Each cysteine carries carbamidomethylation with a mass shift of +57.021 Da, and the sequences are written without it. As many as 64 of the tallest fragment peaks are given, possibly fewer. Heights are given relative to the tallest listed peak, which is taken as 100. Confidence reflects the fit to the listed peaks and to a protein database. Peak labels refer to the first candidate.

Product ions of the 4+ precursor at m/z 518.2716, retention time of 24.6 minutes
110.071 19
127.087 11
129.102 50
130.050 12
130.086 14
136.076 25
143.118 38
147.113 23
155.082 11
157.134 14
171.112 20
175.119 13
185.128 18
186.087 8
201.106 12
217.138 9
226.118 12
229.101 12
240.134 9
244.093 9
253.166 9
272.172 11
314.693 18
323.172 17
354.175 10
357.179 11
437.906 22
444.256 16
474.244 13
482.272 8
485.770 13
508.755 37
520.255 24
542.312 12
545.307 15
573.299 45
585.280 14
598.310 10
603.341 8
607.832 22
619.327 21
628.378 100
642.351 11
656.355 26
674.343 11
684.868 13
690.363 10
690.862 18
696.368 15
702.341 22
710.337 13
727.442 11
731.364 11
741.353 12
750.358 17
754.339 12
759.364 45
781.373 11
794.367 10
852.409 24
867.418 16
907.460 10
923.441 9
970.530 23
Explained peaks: 147.113 = y1 +K, 628.378 = y5, 314.693 = y5^2+, 727.442 = y6 +V, 970.530 = y8 +DQ, 485.770 = y8^2+, 542.312 = y9^2+ +L, 607.832 = y10^2+ +M, 656.355 = y11^2+ +P, 437.906 = y11^3+, 684.868 = y12^2+ +G, 444.256 = b4, 573.299 = b5 +E, 702.341 = b6 +E, 759.364 = b7 +G, 129.102 = y1-18, 130.086 = y1-17, 253.166 = b2-17, 127.087 = b2-17^2+, 741.353 = b7-18, 545.307 = a5, 674.343 = a6, 731.364 = a7, 354.175 = internal PQQ, 357.179 = internal LDQ, 482.272 = internal PQQK
Shortlist: {"LRSSEEGPMLDQVPQQKK": 0.99}
Error: -0.1 ppm
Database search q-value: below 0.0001
Neutral mass: 2069.057 Da
Residues whose order the peaks leave open: L1-S4, D11-Q12, P14-K17

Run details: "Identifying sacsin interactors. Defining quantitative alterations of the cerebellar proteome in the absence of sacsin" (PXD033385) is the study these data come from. Organisms in this study: Homo sapiens and Mus musculus. Conditions of this sample: strain: C57BL/6; material: cerebellum; genotype: wild type; extract: whole tissue lysate (8 M urea); method: Orbitrap Exploris 480. Peptides were produced with trypsin as the protease. Tandem mass spectra were obtained by HCD.